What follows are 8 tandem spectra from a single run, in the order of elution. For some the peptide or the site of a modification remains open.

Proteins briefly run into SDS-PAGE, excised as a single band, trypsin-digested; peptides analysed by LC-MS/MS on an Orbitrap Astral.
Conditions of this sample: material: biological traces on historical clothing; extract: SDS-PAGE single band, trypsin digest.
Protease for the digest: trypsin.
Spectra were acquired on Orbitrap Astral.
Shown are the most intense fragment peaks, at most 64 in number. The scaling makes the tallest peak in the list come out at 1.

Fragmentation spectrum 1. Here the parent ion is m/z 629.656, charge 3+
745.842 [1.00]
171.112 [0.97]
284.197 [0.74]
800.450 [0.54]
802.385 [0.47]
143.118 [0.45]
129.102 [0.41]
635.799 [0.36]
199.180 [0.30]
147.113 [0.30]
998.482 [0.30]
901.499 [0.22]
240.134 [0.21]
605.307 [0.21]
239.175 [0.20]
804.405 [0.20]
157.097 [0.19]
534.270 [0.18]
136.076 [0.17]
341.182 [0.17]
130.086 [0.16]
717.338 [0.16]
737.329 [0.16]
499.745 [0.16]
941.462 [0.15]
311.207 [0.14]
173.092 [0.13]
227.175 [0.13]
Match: VAIIGYGSQGHAQAC[Carbamidomethyl]NLK (99%)
Ions assigned:
m/z 745.842: y14^2
m/z 171.112: b2
m/z 284.197: b3
m/z 802.385: y15^2
m/z 143.118: a2
m/z 129.102: y1-H2O
m/z 635.799: y12^2
m/z 199.180: internal II-CO
m/z 147.113: y1
m/z 998.482: y9
m/z 605.307: y5
m/z 804.405: y7
m/z 534.270: y4
m/z 136.076: immonium Y
m/z 130.086: y1-NH3
m/z 717.338: y13^2
m/z 737.329: y14-NH3^2
m/z 499.745: y9^2
m/z 941.462: y8
m/z 227.175: internal II

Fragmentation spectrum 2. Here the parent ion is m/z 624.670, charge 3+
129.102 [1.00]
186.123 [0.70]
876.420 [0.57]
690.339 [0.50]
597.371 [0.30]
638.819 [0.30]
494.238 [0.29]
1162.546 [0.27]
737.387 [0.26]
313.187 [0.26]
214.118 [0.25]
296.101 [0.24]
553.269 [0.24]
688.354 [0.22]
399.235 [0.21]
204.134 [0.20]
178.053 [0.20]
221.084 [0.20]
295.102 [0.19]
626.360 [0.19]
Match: GKNVVVLGTQWGDEGKGK (90%)
Ions assigned:
m/z 129.102: y1-H2O
m/z 186.123: b2
m/z 876.420: y8
m/z 690.339: y7
m/z 597.371: b6
m/z 1162.546: y11
m/z 737.387: y14^2
m/z 313.187: internal NVV
m/z 214.118: internal NV
m/z 553.269: y10^2
m/z 399.235: b4
m/z 204.134: y2

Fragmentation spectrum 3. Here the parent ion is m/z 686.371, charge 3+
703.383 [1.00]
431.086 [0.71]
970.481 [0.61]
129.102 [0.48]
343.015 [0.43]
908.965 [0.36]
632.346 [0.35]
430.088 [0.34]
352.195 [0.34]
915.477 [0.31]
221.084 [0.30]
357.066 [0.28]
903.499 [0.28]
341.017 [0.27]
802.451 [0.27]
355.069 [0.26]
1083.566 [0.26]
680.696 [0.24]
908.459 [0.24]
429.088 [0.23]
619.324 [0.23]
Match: KLAEENGIDLATVAGTGKGGR (90%)
Ions assigned:
m/z 703.383: y8
m/z 970.481: b9
m/z 908.965: y19^2 13C
m/z 632.346: y7
m/z 352.195: y8^2
m/z 903.499: y10
m/z 802.451: y9
m/z 1083.566: b10
m/z 680.696: p-NH3^3
m/z 908.459: y19^2
m/z 619.324: b12-H2O^2

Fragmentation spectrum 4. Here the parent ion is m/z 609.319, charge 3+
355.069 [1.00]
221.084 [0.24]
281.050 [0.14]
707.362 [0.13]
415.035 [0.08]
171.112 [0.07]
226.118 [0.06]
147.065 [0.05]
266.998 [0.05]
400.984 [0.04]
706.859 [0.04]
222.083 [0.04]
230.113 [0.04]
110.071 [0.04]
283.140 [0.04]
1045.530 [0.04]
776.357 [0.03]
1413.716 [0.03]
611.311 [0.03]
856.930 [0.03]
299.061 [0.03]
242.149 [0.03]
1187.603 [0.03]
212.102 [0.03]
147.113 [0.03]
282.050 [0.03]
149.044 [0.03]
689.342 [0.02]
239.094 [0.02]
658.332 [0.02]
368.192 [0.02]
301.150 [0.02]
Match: IGATAPQAAGVIHTDFEK (90%)
Ions assigned:
m/z 171.112: b2
m/z 706.859: y13^2
m/z 110.071: immonium H
m/z 1045.530: y9
m/z 776.357: y6
m/z 856.930: y17^2
m/z 242.149: b3
m/z 1187.603: y11
m/z 147.113: y1
m/z 658.332: y12^2

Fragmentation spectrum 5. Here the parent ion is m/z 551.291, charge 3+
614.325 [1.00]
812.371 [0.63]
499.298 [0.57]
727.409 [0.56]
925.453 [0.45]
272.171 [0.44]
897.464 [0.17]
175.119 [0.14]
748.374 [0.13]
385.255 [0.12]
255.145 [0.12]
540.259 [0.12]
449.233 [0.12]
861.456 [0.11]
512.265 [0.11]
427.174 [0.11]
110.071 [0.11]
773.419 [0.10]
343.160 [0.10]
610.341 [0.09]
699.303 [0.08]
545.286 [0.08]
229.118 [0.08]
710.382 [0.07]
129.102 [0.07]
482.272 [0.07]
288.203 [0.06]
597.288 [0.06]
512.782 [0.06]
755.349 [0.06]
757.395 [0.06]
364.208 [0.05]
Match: AM[Oxidation]AHITGGGLLDNIPR (99%)
Ions assigned:
m/z 614.325: y5
m/z 812.371: b9
m/z 499.298: y4
m/z 727.409: y6
m/z 925.453: b10
m/z 272.171: y2
m/z 897.464: a10
m/z 175.119: y1
m/z 748.374: b9-CH4SO
m/z 385.255: y3
m/z 255.145: y2-NH3
m/z 540.259: b5
m/z 861.456: b10-CH4SO
m/z 512.265: a5
m/z 427.174: b4
m/z 110.071: immonium H
m/z 343.160: internal LDN
m/z 545.286: p-H2O^3
m/z 229.118: internal LD
m/z 710.382: y6-NH3
m/z 482.272: y4-NH3
m/z 755.349: b8
m/z 364.208: y6^2

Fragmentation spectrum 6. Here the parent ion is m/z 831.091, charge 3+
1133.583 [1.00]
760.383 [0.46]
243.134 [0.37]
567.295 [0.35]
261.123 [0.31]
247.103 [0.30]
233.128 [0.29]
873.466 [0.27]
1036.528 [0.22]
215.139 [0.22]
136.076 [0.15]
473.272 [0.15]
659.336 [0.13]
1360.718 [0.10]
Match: IELSSAQSTDVNLPYITADATGPK (90%)
Ions assigned:
m/z 1133.583: y11
m/z 760.383: y8
m/z 243.134: b2
m/z 567.295: y11^2
m/z 261.123: internal PY
m/z 233.128: internal PY-CO
m/z 873.466: y9
m/z 1036.528: y10
m/z 215.139: a2
m/z 136.076: immonium Y
m/z 473.272: y5
m/z 659.336: y7
m/z 1360.718: y13

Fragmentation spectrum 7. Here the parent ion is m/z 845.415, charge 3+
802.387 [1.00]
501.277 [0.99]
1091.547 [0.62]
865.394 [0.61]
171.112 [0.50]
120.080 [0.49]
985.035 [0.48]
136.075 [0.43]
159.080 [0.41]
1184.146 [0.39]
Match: VMSM[Oxidation]VDSVLLLVDAQDGPM[Oxidation]PQTR (30%); or VM[Oxidation]SMVDSVLLLVDAQDGPM[Oxidation]PQTR (25%)
The fragments leave the site open.
Ions assigned under the best match:
m/z 802.387: y7
m/z 501.277: y4
m/z 1091.547: b10
m/z 865.394: b8

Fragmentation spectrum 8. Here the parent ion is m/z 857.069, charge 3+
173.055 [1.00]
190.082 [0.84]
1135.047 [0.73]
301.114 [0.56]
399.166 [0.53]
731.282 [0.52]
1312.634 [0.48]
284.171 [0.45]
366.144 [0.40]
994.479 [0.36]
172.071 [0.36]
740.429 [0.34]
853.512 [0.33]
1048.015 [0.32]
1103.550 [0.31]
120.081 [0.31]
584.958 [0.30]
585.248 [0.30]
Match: DGQPWDANM[Oxidation]ILDDGGDLTELLHK (65%); or DGQPWDANM[Oxidation]ILDDGGDLTEILHK (25%)
The I/L forms fit the peaks equally well.
Ions assigned under the best match:
m/z 173.055: b2
m/z 1135.047: y20^2
m/z 301.114: b3
m/z 399.166: internal PWD
m/z 731.282: internal PWDANM[Oxidation]
m/z 1312.634: y12
m/z 284.171: y2
m/z 740.429: y6
m/z 853.512: y7